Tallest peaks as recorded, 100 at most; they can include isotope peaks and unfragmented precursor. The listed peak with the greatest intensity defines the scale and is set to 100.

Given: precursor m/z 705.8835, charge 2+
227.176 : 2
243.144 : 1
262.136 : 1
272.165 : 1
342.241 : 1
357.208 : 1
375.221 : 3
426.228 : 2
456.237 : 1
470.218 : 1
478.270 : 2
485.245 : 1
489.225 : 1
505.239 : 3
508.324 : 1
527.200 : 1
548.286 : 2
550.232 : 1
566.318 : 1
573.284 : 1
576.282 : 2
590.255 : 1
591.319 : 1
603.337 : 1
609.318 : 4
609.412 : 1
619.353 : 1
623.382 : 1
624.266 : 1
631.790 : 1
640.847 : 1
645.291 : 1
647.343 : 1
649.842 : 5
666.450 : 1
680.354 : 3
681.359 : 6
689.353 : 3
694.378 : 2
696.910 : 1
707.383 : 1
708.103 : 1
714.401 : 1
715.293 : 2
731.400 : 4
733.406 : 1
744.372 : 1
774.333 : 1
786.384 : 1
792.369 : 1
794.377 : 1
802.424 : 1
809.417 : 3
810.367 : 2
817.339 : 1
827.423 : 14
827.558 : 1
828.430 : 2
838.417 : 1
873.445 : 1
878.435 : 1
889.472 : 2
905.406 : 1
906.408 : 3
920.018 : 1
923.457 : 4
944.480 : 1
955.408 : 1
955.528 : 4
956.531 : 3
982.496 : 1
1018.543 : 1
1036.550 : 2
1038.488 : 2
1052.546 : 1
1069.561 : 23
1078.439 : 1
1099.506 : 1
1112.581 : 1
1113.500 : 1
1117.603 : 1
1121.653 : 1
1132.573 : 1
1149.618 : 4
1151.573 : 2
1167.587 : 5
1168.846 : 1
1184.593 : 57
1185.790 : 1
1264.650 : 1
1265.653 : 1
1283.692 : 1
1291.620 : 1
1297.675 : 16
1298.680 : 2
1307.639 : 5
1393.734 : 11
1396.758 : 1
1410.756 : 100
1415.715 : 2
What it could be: {"LLN[+0.9840]NKFASFIDK": "98%"}
Mass error: -2.1 ppm | Intensity explained: 73% | Backbone bonds with an ion: 11 of 11 | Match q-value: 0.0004 | Protein's organism: Homo sapiens
Explained peaks: {"262.136": "y2+", "375.221": "y3+", "609.318": "y5+", "680.354": "y6+", "827.423": "y7+", "955.528": "y8+", "478.270": "y8++", "1069.561": "y9+", "1184.593": "y10+", "1297.675": "y11+", "227.176": "b2+", "456.237": "b4+", "731.400": "b6+", "889.472": "b8+", "1036.550": "b9+", "1149.618": "b10+", "1264.650": "b11+", "357.208": "y3-H2O+", "591.319": "y5-H2O+", "809.417": "y7-H2O+", "1052.546": "y9-NH3+", "1167.587": "y10-NH3+", "1018.543": "b9-H2O+", "566.318": "b10-H2O++", "1410.756": "prec+", "243.144": "NK internal", "505.239": "N[+0.9840]NKF internal", "828.430": "y7+ 13C", "956.531": "y8+ 13C", "1265.653": "b11+ 13C", "1298.680": "y11+ 13C"}

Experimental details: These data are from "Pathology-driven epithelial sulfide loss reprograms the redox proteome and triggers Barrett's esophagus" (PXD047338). The analysed material came from Homo sapiens. Digestion was done with trypsin. Instrument for these spectra: timsTOF Pro 2.